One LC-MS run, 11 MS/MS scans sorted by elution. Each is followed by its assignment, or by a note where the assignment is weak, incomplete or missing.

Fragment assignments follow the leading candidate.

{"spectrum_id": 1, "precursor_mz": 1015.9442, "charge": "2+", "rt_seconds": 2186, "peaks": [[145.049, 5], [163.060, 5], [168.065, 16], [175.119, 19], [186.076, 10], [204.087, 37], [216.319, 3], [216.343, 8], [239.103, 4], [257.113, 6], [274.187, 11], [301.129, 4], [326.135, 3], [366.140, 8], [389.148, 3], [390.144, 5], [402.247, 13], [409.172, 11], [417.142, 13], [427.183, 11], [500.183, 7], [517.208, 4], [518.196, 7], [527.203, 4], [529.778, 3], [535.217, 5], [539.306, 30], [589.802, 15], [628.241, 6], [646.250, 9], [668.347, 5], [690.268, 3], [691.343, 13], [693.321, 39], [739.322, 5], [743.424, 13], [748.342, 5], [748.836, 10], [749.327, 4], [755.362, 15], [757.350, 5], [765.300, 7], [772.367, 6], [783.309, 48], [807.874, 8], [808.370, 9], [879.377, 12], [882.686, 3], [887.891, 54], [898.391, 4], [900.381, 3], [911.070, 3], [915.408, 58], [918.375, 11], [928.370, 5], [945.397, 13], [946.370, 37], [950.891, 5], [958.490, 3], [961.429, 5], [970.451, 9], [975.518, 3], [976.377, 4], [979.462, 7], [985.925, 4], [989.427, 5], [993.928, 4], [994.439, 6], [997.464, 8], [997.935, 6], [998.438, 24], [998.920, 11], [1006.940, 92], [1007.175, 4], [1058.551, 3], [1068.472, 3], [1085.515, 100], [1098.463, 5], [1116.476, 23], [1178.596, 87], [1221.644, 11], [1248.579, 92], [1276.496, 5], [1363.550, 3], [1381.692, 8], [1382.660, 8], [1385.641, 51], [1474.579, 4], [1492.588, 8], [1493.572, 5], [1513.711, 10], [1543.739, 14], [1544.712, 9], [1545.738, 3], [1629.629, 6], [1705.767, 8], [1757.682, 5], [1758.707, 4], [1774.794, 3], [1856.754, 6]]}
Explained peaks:
m/z 175.119: y1 +R
m/z 274.187: y2 +V
m/z 402.247: y3 +Q
m/z 539.306: y4 +H
m/z 668.347: y5 +E
m/z 915.408: y7 +C(+57.02)S
m/z 1085.515: y9 +AV
m/z 1248.579: y10 +Y
m/z 1385.641: y11 +H
m/z 693.321: y11++
m/z 1513.711: y12 +Q
m/z 757.350: y12++
m/z 807.874: y13++ +T
m/z 1774.794: y14 +C(+57.02)
m/z 887.891: y14++
m/z 945.397: y15++ +D
m/z 257.113: b2 +(+42.01)-VD
m/z 417.142: b3 +C(+57.02)
m/z 518.196: b4 +T
m/z 646.250: b5 +Q
m/z 783.309: b6 +H
m/z 946.370: b7 +Y
m/z 1116.476: b9 +AV
m/z 1276.496: b10 +C(+57.02)
m/z 1363.550: b11 +S
m/z 1492.588: b12 +E
m/z 1629.629: b13 +H
m/z 1757.682: b14 +Q
m/z 1856.754: b15 +V
m/z 898.391: y7-NH3
m/z 748.342: y12-H2O++
m/z 748.836: y12-NH3++
m/z 879.377: y14-NH3++
m/z 239.103: b2-H2O
m/z 500.183: b4-H2O
m/z 628.241: b5-H2O
m/z 765.300: b6-H2O
m/z 928.370: b7-H2O
m/z 1098.463: b9-H2O
m/z 1474.579: b12-H2O
m/z 389.148: a3
m/z 918.375: a7
m/z 1006.940: p-H2O++
m/z 301.129: int(HY)
m/z 390.144: int(C(+57.02)TQ)
m/z 527.203: int(C(+57.02)TQH)
m/z 808.370: y13++ M+1
Peptide call: (+42.01)-VDC(+57.02)TQHYAVC(+57.02)SEHQVR - 85%
Modifications: acetylation on the N-terminus, carbamidomethylation on C3 and carbamidomethylation on C10; Cleavages seen: 14 of 15; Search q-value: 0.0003; Observed mass: 2029.874 Da

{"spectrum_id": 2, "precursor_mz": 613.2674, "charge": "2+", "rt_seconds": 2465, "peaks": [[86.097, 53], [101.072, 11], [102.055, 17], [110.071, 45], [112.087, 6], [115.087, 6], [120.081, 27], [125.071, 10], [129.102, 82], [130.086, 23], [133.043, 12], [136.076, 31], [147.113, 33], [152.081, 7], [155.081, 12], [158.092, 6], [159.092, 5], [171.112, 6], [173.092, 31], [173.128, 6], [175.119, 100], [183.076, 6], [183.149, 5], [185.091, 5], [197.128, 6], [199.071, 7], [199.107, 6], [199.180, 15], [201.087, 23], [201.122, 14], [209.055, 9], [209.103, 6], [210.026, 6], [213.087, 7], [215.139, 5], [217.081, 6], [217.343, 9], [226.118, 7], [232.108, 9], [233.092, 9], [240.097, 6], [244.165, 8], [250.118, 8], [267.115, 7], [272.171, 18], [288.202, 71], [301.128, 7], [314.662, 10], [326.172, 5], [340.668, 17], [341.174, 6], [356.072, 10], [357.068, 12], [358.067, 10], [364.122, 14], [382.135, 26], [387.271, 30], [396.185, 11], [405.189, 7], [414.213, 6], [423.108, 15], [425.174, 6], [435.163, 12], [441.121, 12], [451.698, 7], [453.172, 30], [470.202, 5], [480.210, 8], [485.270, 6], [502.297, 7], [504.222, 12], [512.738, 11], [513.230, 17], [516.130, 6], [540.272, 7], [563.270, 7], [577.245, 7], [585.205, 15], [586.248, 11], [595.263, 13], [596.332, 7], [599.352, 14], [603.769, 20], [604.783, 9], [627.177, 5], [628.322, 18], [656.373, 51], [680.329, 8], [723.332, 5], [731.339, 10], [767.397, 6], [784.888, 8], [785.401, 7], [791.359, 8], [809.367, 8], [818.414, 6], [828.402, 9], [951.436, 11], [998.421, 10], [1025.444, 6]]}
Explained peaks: none
Peptide call: no confident match
Observed mass: 1224.520 Da

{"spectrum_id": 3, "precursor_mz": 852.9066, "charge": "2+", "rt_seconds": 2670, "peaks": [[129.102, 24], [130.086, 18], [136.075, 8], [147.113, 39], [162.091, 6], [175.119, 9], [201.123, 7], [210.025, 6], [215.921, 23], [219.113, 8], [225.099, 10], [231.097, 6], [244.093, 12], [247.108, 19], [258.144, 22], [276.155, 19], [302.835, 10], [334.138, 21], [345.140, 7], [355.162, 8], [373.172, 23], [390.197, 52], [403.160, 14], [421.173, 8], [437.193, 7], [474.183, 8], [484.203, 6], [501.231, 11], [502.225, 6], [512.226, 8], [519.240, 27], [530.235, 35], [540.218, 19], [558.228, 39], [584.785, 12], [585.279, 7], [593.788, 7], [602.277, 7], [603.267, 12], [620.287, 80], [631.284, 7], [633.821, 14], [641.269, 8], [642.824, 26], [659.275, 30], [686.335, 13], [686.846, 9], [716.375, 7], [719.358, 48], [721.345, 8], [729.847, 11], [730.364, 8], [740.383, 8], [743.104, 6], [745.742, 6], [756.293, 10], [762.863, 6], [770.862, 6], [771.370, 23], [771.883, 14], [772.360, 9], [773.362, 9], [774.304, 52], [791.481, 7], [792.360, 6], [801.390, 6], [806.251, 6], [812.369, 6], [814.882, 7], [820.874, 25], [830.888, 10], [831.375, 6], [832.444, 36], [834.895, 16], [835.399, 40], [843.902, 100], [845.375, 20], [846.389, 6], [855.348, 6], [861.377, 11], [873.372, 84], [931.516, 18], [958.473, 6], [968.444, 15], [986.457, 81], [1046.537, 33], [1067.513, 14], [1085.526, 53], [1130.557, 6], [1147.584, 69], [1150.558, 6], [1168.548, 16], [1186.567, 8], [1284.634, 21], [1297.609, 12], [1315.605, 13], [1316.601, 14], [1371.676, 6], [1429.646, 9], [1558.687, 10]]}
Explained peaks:
m/z 147.113: y1 +K
m/z 276.155: y2 +E
m/z 390.197: y3 +N
m/z 519.240: y4 +E
m/z 620.287: y5 +T
m/z 719.358: y6 +V
m/z 832.444: y7 +I
m/z 931.516: y8 +V
m/z 1046.537: y9 +D
m/z 1147.584: y10 +T
m/z 1284.634: y11 +H
m/z 642.824: y11++
m/z 1371.676: y12 +S
m/z 686.335: y12++
m/z 729.847: y13++ +S
m/z 247.108: b2 +(+26.02)-YG
m/z 334.138: b3 +S
m/z 421.173: b4 +S
m/z 558.228: b5 +H
m/z 659.275: b6 +T
m/z 774.304: b7 +D
m/z 873.372: b8 +V
m/z 437.193: b8++
m/z 986.457: b9 +I
m/z 1085.526: b10 +V
m/z 1186.567: b11 +T
m/z 593.788: b11++
m/z 1315.605: b12 +E
m/z 1429.646: b13 +N
m/z 1558.687: b14 +E
m/z 129.102: y1-H2O
m/z 130.086: y1-NH3
m/z 258.144: y2-H2O
m/z 373.172: y3-NH3
m/z 501.231: y4-H2O
m/z 602.277: y5-H2O
m/z 603.267: y5-NH3
m/z 1130.557: y10-NH3
m/z 633.821: y11-H2O++
m/z 721.345: y13-NH3++
m/z 403.160: b4-H2O
m/z 540.218: b5-H2O
m/z 641.269: b6-H2O
m/z 756.293: b7-H2O
m/z 855.348: b8-H2O
m/z 968.444: b9-H2O
m/z 1067.513: b10-H2O
m/z 1168.548: b11-H2O
m/z 584.785: b11-H2O++
m/z 1297.609: b12-H2O
m/z 162.091: a1
m/z 219.113: a2
m/z 530.235: a5
m/z 631.284: a6
m/z 845.375: a8
m/z 843.902: p-H2O++
m/z 201.123: int(VT)
m/z 225.099: int(SH)
m/z 231.097: int(TE)
m/z 244.093: int(EN)
m/z 345.140: int(TEN)
m/z 474.183: int(TENE)
m/z 136.075: Y immonium
m/z 1316.601: b12 M+1
Peptide call: (+26.02)-YGSSHTDVIVTENEK - 55%
Observed mass: 1703.799 Da

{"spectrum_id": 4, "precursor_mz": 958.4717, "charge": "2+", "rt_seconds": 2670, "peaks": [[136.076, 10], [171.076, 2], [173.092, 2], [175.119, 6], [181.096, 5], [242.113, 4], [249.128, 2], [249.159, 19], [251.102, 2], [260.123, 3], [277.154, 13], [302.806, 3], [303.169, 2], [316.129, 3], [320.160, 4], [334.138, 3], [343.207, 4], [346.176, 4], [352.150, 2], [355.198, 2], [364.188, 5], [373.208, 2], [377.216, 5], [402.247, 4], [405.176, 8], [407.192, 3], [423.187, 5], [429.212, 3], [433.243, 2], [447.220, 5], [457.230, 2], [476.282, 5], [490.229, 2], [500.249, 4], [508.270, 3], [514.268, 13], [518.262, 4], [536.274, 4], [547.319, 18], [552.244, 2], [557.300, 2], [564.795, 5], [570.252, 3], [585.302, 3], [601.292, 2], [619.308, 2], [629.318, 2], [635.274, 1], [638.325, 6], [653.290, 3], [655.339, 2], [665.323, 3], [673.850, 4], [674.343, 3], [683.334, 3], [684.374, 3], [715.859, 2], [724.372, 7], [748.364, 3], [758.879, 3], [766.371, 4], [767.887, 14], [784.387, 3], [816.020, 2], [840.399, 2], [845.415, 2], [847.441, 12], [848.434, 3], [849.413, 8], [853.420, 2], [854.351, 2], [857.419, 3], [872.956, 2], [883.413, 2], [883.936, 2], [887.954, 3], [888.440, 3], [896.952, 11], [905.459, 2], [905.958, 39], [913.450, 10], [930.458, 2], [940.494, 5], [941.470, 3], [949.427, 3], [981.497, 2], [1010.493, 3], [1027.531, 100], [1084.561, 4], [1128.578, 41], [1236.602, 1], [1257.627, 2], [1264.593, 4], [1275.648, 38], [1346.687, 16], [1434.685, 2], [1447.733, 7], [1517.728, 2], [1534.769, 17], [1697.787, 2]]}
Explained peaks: none
Peptide call: no peptide assigned
Observed mass: 1914.929 Da

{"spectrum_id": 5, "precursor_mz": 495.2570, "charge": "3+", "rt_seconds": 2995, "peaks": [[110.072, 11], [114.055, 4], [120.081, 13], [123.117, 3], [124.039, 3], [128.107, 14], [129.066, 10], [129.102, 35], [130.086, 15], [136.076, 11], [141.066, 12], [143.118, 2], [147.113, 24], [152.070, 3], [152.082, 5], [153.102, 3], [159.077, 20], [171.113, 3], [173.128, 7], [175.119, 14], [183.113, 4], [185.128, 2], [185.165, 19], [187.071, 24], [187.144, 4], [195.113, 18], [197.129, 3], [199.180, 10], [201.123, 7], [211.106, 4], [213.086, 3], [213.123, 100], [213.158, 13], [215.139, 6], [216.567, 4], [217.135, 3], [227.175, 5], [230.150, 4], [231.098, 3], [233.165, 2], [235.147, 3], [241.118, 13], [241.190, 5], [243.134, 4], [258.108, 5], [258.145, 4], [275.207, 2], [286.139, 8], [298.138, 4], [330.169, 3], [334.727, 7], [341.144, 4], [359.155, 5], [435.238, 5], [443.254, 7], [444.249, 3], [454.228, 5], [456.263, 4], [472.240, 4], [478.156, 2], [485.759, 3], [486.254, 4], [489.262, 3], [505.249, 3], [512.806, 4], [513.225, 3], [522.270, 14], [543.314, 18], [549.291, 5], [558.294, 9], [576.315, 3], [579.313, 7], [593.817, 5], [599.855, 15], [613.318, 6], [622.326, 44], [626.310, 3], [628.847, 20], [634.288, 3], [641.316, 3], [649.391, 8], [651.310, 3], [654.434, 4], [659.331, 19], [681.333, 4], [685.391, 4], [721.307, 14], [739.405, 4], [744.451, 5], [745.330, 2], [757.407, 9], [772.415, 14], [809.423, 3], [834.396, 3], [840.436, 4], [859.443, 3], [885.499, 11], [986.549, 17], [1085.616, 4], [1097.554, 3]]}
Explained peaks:
m/z 147.113: y1 +K
m/z 275.207: y2 +K
m/z 435.238: y3 +C(+57.02)
m/z 522.270: y4 +S
m/z 659.331: y5 +H
m/z 330.169: y5++
m/z 772.415: y6 +L
m/z 885.499: y7 +L
m/z 443.254: y7++
m/z 986.549: y8 +T
m/z 558.294: y9++ +E
m/z 593.817: y10++ +A
m/z 622.326: y11++ +G
m/z 241.118: b2 +(+26.02)-DV
m/z 298.138: b3 +G
m/z 129.102: y1-H2O
m/z 130.086: y1-NH3
m/z 505.249: y4-NH3
m/z 641.316: y5-H2O
m/z 549.291: y9-H2O++
m/z 613.318: y11-H2O++
m/z 114.055: a1
m/z 213.123: a2
m/z 489.262: p-H2O+++
m/z 258.108: int(GAE)
m/z 359.155: int(GAET)
m/z 513.225: int(HSC(+57.02)K)
m/z 110.072: H immonium
Peptide call: (+26.02)-DVGAETLLHSC(+57.02)KK - 80%
Observed mass: 1482.749 Da

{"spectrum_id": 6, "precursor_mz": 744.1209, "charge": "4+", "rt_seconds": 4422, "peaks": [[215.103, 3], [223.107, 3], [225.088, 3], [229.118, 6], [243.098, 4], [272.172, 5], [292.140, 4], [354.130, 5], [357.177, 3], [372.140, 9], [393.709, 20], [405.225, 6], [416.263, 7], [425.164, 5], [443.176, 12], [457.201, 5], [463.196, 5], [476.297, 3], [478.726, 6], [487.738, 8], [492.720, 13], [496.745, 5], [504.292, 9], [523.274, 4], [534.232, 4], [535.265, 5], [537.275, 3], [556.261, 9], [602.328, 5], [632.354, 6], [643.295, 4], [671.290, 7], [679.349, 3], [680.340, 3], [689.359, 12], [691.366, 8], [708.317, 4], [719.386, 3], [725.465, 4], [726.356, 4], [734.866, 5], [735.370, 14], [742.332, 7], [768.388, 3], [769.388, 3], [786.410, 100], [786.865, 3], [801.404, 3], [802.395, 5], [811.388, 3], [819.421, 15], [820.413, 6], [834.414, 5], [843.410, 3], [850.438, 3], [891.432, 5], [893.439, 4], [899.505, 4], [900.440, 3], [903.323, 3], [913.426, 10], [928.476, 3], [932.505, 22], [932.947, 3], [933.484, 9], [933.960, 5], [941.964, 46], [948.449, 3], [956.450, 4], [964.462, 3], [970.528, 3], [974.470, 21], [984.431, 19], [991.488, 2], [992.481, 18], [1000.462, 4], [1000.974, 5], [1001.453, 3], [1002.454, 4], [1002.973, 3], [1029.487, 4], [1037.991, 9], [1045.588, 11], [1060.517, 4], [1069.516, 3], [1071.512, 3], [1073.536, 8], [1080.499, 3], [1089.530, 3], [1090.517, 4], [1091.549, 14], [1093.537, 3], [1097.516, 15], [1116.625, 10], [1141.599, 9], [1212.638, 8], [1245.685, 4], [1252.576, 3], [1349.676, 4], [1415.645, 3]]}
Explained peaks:
m/z 416.263: y3 +QIR
m/z 602.328: y5 +AD
m/z 689.359: y6 +S
m/z 786.410: y7 +P
m/z 393.709: y7++
m/z 899.505: y8 +I
m/z 970.528: y9 +A
m/z 1141.599: y11 +GN
m/z 1212.638: y12 +A
m/z 893.439: y16++
m/z 941.964: y17++ +P
m/z 991.488: y18++ +V
m/z 292.140: b3 +GPH
m/z 405.225: b4 +L
m/z 504.292: b5 +V
m/z 632.354: b6 +Q
m/z 719.386: b7 +S
m/z 834.414: b8 +D
m/z 891.432: b9 +G
m/z 992.481: b10 +T
m/z 496.745: b10++
m/z 1091.549: b11 +V
m/z 1037.991: b20++
m/z 769.388: y7-NH3
m/z 811.388: y15-NH3++
m/z 974.470: b10-H2O
m/z 487.738: b10-H2O++
m/z 1073.536: b11-H2O
m/z 537.275: b11-H2O++
m/z 1029.487: b20-NH3++
m/z 476.297: a5
m/z 357.177: int(DQI)
m/z 463.196: int(PFW(+31.99))
m/z 534.232: int(PFW(+31.99)A)
m/z 671.290: int(PFW(+31.99)AH)
m/z 742.332: int(PFW(+31.99)AHA)
Peptide call: GPHLVQSDGTVPFW(+31.99)AHAGNAIPSADQIR - 85%
Modifications: dioxidation on W14; Cleavages seen: 18 of 27; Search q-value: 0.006; Observed mass: 2972.454 Da

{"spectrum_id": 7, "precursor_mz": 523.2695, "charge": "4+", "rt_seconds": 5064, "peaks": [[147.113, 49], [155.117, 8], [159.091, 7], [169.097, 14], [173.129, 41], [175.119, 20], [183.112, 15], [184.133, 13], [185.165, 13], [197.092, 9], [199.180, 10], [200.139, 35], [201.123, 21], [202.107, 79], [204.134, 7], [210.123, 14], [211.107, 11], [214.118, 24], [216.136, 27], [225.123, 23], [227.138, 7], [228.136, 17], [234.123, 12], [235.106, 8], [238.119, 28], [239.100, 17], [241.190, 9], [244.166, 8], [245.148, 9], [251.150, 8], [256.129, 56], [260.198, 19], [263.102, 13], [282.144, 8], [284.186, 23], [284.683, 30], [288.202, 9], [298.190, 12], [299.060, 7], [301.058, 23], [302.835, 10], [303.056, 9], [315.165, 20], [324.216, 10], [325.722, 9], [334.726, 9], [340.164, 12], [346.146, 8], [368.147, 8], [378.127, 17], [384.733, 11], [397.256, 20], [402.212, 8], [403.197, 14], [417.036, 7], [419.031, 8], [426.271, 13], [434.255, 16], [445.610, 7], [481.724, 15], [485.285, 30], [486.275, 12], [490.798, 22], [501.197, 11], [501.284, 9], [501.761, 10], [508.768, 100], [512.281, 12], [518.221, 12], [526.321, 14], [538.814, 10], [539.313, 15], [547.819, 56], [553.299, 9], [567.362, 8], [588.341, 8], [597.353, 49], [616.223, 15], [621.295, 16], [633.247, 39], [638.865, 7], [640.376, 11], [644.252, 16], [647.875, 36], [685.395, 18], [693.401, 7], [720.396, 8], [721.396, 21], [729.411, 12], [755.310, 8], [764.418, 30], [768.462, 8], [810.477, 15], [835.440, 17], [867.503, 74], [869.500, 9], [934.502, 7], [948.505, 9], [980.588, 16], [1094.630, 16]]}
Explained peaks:
m/z 147.113: y1 +K
m/z 260.198: y2 +I
m/z 397.256: y3 +H
m/z 512.281: y4 +D
m/z 640.376: y5 +K
m/z 810.477: y7 +GL
m/z 867.503: y8 +G
m/z 434.255: y8++
m/z 980.588: y9 +L
m/z 490.798: y9++
m/z 1094.630: y10 +N
m/z 547.819: y10++
m/z 597.353: y11++ +V
m/z 647.875: y12++ +T
m/z 729.411: y13++ +Y
m/z 256.129: b2 +(+42.01)-VN
m/z 403.197: b3 +F
m/z 518.221: b4 +D
m/z 633.247: b5 +D
m/z 538.814: y10-H2O++
m/z 588.341: y11-H2O++
m/z 638.865: y12-H2O++
m/z 720.396: y13-H2O++
m/z 238.119: b2-H2O
m/z 239.100: b2-NH3
m/z 501.197: b4-NH3
m/z 616.223: b5-NH3
m/z 228.136: a2
m/z 315.165: int(TVN)
m/z 378.127: int(FDD)
Peptide call: (+42.01)-VNFDDYTVNLGGLKDHIK - 80%
Observed mass: 2089.049 Da

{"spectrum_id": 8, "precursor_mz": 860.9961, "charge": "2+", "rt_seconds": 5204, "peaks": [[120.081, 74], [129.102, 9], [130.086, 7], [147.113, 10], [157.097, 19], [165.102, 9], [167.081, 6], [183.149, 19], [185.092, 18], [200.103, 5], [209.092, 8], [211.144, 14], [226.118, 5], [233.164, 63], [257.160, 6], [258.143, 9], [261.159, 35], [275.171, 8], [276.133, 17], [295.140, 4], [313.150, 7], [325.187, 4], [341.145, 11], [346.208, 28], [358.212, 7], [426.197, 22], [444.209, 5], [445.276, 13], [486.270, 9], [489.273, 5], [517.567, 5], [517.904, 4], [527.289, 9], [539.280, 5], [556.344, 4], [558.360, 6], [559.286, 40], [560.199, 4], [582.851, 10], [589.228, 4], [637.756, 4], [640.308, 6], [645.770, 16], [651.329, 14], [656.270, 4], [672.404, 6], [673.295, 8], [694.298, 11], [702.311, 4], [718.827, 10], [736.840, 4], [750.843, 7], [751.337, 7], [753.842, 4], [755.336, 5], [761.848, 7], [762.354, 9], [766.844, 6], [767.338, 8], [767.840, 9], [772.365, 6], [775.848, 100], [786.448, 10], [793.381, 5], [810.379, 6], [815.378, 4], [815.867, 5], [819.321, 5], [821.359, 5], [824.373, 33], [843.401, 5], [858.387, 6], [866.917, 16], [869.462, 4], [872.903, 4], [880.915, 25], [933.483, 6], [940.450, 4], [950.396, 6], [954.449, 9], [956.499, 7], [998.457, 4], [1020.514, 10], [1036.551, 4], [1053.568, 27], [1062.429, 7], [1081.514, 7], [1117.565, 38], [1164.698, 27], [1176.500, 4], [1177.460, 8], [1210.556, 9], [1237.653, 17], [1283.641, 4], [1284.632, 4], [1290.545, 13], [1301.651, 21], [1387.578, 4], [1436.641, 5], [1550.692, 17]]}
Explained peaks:
m/z 147.113: y1 +K
m/z 261.159: y2 +N
m/z 556.344: y5 +PVV
m/z 1164.698: y11
m/z 582.851: y11++
m/z 185.092: b2 +(+42.01)-AA
m/z 444.209: b5 +SAT
m/z 129.102: y1-H2O
m/z 130.086: y1-NH3
m/z 167.081: b2-H2O
m/z 426.197: b5-H2O
m/z 539.280: b6-H2O
m/z 157.097: a2
Peptide call: (+42.01)-AASATLPPITVTPVVNK - 35%
Observed mass: 1719.978 Da

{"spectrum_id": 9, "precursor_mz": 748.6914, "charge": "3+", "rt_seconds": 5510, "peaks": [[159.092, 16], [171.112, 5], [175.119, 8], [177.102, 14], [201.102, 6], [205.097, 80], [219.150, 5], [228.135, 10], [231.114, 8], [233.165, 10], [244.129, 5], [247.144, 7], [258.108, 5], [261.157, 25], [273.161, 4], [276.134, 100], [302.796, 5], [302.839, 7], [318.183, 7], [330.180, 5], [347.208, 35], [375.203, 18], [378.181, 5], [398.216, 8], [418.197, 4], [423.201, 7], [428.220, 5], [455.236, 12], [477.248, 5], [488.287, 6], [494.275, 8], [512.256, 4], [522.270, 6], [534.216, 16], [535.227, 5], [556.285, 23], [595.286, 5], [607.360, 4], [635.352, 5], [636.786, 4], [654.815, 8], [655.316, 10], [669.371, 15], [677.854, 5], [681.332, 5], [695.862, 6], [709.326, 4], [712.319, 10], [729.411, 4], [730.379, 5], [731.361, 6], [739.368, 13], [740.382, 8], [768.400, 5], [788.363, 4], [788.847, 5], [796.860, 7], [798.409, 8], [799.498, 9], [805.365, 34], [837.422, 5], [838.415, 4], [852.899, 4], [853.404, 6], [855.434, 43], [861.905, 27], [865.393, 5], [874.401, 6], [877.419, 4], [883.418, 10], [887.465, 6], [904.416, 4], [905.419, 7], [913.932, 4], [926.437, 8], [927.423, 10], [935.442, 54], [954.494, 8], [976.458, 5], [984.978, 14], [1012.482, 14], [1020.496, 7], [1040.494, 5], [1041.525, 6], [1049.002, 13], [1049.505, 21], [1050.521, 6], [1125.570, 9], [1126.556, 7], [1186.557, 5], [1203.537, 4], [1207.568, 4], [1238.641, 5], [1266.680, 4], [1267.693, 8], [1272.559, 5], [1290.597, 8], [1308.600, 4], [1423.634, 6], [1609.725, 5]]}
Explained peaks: none
Peptide call: unidentified
Observed mass: 2243.052 Da

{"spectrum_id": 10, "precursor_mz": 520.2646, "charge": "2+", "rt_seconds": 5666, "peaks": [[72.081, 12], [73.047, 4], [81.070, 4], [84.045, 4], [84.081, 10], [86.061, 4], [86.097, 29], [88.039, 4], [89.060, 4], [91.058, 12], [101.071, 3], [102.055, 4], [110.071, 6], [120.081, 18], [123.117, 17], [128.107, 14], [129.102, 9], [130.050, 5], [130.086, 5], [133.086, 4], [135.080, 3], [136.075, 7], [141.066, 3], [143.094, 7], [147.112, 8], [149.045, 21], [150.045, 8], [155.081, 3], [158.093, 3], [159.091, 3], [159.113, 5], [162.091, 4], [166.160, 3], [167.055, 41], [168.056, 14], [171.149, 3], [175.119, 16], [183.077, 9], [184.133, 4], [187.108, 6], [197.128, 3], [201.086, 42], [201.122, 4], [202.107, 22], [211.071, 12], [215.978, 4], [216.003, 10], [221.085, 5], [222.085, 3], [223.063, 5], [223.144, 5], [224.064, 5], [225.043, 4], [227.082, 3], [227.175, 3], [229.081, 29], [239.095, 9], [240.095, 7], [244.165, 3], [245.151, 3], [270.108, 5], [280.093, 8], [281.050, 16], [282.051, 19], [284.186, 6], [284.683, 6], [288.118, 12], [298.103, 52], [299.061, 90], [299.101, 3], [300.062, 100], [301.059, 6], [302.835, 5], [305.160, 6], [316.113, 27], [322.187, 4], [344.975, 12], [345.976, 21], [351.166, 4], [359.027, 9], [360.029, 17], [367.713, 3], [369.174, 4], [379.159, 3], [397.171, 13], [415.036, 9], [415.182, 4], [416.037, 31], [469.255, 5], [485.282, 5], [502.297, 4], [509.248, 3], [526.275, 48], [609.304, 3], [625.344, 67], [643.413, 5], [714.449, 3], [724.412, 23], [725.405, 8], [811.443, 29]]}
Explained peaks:
m/z 175.119: y1 +R
m/z 322.187: y2 +F
m/z 469.255: y3 +F
m/z 526.275: y4 +G
m/z 625.344: y5 +V
m/z 724.412: y6 +V
m/z 811.443: y7 +S
m/z 229.081: b2 +(+42.01)-DA
m/z 316.113: b3 +S
m/z 415.182: b4 +V
m/z 158.093: y1-NH3
m/z 305.160: y2-NH3
m/z 509.248: y4-NH3
m/z 211.071: b2-H2O
m/z 298.103: b3-H2O
m/z 397.171: b4-H2O
m/z 130.050: a1
m/z 201.086: a2
m/z 288.118: a3
m/z 72.081: V immonium
m/z 88.039: D immonium
m/z 120.081: F immonium
Peptide call: (+42.01)-DASVVGFFR - 80%
Observed mass: 1038.515 Da

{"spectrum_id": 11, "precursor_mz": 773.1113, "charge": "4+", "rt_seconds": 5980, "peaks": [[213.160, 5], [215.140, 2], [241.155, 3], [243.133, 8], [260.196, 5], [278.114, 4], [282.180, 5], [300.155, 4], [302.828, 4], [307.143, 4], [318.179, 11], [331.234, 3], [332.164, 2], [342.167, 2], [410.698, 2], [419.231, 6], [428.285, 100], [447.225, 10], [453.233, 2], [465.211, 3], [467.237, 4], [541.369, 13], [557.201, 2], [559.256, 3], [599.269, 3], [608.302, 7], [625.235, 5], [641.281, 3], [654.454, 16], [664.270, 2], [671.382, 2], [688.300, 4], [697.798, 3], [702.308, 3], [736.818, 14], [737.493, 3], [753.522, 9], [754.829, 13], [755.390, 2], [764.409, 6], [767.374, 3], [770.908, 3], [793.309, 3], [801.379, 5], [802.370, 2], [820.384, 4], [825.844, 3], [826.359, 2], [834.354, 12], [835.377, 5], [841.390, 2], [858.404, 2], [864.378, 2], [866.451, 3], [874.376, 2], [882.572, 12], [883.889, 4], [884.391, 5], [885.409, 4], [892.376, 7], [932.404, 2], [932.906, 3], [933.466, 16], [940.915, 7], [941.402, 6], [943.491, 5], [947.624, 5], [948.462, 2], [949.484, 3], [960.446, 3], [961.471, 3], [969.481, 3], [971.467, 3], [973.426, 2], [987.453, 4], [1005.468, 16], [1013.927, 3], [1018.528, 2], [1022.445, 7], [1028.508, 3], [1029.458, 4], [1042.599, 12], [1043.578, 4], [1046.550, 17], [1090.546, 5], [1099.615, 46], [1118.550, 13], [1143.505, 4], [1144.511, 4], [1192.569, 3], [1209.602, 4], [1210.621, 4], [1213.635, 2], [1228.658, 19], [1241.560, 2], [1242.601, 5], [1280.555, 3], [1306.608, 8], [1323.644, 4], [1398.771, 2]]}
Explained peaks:
m/z 307.143: y2 +C(+57.02)K
m/z 465.211: y4 +SA
m/z 625.235: y5 +C(+57.02)
m/z 885.409: y7 +LF
m/z 1029.458: y9 +GS
m/z 1143.505: y10 +N
m/z 1280.555: y11 +H
m/z 697.798: y12++ +N
m/z 834.354: y14++ +SW
m/z 883.889: y15++ +V
m/z 940.915: y16++ +N
m/z 1022.445: y17++ +Y
m/z 1241.560: y21++
m/z 608.302: b5
m/z 820.384: b7 +PD
m/z 410.698: b7++
m/z 933.466: b8 +L
m/z 467.237: b8++
m/z 1046.550: b9 +I
m/z 1209.602: b10 +Y
m/z 1323.644: b11 +N
m/z 755.390: b13++ +VS
m/z 825.844: y14-NH3++
m/z 932.404: y16-NH3++
m/z 1013.927: y17-NH3++
m/z 453.233: b4-H2O
m/z 802.370: b7-H2O
m/z 1306.608: b11-NH3
m/z 243.133: a2
m/z 884.391: y15++ M+1
m/z 932.906: y16-NH3++ M+1
m/z 1144.511: y10 M+1
Peptide call: (+42.01)-LDSLHPDLIYNVSWNHNGSLFC(+57.02)SAC(+57.02)K - 75%
Observed mass: 3088.416 Da

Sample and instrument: The origin of the sample is Mus musculus. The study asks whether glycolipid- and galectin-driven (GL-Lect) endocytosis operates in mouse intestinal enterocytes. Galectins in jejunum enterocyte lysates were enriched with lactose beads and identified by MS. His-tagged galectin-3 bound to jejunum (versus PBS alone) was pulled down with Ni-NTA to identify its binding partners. Sample details: strain: C57BL/6; material: jejunum enterocytes. Enzyme used for proteolysis: trypsin. Fragmented using HCD.